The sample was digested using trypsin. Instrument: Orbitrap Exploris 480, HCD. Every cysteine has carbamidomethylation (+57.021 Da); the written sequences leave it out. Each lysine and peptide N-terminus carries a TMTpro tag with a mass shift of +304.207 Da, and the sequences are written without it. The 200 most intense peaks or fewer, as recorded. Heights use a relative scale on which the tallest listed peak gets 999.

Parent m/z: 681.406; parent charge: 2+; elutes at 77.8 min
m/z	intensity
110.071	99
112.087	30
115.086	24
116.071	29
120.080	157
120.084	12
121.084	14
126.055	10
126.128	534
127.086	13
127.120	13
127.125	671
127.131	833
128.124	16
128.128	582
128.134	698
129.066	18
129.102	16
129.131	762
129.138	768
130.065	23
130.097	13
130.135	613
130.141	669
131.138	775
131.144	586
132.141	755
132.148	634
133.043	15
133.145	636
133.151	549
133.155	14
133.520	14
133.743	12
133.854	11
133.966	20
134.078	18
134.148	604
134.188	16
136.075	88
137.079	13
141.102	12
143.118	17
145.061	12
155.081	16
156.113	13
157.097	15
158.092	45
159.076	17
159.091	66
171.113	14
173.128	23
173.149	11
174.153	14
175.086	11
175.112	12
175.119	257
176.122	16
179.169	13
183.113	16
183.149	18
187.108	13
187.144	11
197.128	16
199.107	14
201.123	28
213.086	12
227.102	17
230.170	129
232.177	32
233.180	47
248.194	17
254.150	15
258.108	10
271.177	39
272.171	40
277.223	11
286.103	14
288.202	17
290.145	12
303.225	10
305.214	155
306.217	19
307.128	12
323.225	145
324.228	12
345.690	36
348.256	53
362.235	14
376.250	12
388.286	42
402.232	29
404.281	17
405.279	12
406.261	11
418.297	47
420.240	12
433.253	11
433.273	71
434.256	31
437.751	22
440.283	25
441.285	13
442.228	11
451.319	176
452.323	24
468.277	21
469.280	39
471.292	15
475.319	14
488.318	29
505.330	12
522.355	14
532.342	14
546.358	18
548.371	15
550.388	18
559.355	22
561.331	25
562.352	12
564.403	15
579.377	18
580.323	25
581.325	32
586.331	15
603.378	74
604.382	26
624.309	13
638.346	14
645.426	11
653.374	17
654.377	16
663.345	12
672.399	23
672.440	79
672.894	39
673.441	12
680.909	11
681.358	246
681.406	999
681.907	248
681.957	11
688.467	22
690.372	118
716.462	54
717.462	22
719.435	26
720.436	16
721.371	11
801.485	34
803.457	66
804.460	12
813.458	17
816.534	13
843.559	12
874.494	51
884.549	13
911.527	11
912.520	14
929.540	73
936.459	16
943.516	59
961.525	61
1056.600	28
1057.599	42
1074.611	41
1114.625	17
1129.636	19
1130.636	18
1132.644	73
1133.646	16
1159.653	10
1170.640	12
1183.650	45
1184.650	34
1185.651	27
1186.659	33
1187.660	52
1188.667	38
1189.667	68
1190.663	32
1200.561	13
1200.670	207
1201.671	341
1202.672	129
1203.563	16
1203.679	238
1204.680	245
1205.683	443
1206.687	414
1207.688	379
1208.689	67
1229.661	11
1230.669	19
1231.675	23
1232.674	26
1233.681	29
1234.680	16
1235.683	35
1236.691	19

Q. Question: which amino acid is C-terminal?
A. That is arginine (R).

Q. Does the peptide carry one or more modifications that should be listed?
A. No reportable modification.

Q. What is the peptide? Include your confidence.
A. QQELASLLR
Match confidence: high, 99%
Other contenders: none in contention

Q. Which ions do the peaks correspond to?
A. parent^2+ at 681.406, reporter at 127.131, reporter at 131.138, reporter at 129.138, reporter at 129.131, reporter at 132.141, reporter at 128.134, reporter at 127.125, reporter at 130.141, reporter at 133.145, reporter at 132.148, reporter at 130.135, reporter at 134.148, reporter at 131.144, reporter at 128.128, reporter at 133.151, reporter at 126.128, y1 at 175.119, parent^2+ M+1 at 681.907, whole tag at 305.214, b3 at 690.372, y6 at 672.440, y8 at 929.540, b1 at 433.273, b4 at 803.457, b6 at 961.525, b6-18 at 943.516, b5 at 874.494, y1-17 at 158.092, b7 at 1074.611, parent-17^2+ at 672.894, y2-17 at 271.177, y7 at 801.485, Imm-R-17 at 112.087, y4 at 488.318, b7-18 at 1056.600, b2 at 561.331, parent-18^2+ at 672.399, y5 at 559.355, whole tag M+1 at 306.217, y2 at 288.202, y1 M+1 at 176.122, reporter at 128.124, y4-17 at 471.292, reporter at 133.155, y8-17 at 912.520, reporter at 127.120, a1 at 405.279, y6 M+1 at 673.441, b4 M+1 at 804.460, y8-18 at 911.527, internal QELA at 442.228